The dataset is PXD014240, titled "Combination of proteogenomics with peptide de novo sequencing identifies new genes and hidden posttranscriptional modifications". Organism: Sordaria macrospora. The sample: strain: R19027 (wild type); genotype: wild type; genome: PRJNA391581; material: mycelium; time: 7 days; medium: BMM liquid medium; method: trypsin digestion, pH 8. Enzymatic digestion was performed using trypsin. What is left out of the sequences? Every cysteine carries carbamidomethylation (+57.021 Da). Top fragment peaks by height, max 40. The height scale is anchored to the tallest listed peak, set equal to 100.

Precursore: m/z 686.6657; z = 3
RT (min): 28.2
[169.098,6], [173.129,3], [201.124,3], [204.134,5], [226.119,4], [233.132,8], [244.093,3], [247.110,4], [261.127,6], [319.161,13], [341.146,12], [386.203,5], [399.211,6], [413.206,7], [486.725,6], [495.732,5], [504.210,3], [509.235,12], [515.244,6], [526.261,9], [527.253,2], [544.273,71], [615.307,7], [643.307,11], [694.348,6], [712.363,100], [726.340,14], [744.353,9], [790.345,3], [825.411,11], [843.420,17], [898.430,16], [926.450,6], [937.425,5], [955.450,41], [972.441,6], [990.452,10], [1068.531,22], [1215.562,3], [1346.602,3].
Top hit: AGKEEGATVM[+15.9949]LGGEPAPQN[+0.9840]GK (prob. 98%)
Chemical formula: C85H140N24O33S
Theoretical neutral mass: 2056.9735 Da
Precursor mass error: +0.8 ppm
Matched intensity: 95%
Backbone bonds with an ion: 13 of 20
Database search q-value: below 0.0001
Protein: aldehyde dehydrogenase (NAD(+)) (SMACR_06449, A0A8S8ZH80)
Protein positions: 405-425
Organism: Sordaria macrospora
Neutral mass: 2056.975 Da
Matched peaks: int PA at 169.098; int TV-CO at 173.129; int TV at 201.124; y2+ at 204.134; int PQ at 226.119; int M[+15.9949]L-CO at 233.132; int QN[+0.9840] at 244.093; int VM[+15.9949] at 247.110; int M[+15.9949]L at 261.127; y3+ at 319.161; int PQN[+0.9840] at 341.146; b4+ at 386.203; b9-H2O++ at 413.206; b10-H2O++ at 486.725; b10++ at 495.732; int PAPQN[+0.9840] at 509.235; b5+ at 515.244; y11-NH3++ at 526.261; y5-NH3+ at 527.253; y5+ at 544.273; y6+ at 615.307; b7+ at 643.307; y7+ at 712.363; b8-H2O+ at 726.340; b8+ at 744.353; b9-H2O+ at 825.411; b9+ at 843.420; y9+ at 898.430; y10-H2O+ at 937.425; y10+ at 955.450; b10-H2O+ at 972.441; b10+ at 990.452; y11+ at 1068.531; y12+ at 1215.562